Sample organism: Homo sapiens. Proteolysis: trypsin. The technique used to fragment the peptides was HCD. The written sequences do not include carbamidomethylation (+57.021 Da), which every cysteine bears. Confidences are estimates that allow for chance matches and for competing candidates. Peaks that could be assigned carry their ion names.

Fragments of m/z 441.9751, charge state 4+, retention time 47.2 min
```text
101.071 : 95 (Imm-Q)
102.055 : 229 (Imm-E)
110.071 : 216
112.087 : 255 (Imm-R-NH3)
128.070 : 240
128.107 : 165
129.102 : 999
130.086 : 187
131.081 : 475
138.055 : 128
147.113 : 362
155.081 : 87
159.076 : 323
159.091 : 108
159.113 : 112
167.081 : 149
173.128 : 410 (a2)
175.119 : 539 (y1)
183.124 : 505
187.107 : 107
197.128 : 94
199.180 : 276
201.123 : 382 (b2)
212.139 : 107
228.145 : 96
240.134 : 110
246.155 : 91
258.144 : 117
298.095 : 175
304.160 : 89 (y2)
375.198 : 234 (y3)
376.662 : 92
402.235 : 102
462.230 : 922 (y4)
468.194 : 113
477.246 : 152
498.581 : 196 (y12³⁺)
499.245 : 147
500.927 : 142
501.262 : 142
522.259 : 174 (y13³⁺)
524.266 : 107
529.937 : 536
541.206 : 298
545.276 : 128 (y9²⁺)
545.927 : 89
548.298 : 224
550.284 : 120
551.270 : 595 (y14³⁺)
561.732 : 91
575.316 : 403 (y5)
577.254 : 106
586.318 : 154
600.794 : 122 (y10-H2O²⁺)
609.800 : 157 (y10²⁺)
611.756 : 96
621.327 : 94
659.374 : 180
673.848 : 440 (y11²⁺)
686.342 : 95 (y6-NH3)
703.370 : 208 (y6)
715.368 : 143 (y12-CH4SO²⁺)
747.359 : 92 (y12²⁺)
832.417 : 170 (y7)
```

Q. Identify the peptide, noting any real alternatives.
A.
#1 ISAM(ox)KEEKEQLSAER (99%)